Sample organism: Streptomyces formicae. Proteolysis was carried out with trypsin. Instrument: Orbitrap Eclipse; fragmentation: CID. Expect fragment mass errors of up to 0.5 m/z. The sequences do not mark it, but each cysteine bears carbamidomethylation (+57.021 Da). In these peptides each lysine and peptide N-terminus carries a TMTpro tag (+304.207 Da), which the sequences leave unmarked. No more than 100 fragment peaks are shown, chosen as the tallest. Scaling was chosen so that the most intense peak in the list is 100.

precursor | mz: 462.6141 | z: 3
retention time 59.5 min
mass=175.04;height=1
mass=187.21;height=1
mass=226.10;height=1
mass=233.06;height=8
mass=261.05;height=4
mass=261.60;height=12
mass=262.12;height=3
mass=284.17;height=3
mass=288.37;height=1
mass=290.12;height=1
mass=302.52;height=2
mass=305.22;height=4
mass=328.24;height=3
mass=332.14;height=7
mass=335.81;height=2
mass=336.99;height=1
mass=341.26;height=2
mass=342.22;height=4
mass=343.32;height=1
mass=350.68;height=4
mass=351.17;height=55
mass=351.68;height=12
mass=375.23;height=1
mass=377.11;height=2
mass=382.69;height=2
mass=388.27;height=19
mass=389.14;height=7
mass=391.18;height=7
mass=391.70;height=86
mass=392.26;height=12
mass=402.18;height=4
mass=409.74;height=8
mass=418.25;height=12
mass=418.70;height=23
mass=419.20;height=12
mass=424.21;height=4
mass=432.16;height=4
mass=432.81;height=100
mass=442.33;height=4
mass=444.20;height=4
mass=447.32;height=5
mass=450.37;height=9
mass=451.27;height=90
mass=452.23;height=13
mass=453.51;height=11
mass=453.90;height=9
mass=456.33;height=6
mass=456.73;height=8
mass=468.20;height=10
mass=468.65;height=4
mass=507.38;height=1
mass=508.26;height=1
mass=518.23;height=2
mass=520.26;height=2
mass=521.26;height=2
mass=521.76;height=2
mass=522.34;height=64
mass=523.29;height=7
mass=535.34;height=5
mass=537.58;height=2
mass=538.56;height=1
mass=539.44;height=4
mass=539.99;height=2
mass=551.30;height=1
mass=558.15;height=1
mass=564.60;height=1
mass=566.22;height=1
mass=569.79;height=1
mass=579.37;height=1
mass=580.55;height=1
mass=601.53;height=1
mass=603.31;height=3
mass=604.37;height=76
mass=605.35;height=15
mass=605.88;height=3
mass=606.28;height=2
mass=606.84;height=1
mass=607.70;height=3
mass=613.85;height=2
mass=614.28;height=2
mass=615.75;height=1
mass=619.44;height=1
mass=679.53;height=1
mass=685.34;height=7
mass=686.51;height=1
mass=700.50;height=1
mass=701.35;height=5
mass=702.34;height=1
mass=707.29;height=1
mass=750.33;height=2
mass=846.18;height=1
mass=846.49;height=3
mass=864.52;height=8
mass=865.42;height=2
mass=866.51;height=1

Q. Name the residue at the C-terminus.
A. K, that is, lysine.

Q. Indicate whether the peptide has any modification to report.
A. No, nothing to report.

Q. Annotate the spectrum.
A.
432.81: b(5)++
451.27: y(1)
391.70: y(4)++
604.37: b(3)
522.34: y(2)
351.17: b(4)++
605.35: b(3) iso1
452.23: y(1) iso1
418.25: b(1)
261.60: y(2)++
468.20: b(6)++
864.52: b(5)
685.34: y(3)
523.29: y(2) iso1
456.33: y(5)++
701.35: b(4)
342.22: b(4)-H2O++
846.49: b(5)-H2O
865.42: b(5) iso1
702.34: b(4) iso1
686.51: y(3) iso1

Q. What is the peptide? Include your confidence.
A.
  IGEPYAK (prob. 0.99)

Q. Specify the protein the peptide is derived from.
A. Secreted protein (KY5_4662c, A0A291QD17), residues 287 to 293 (other genes whose proteins hold it: 1).

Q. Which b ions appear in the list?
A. b1, b3, b4, b5 and b6.

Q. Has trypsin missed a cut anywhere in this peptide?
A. None present.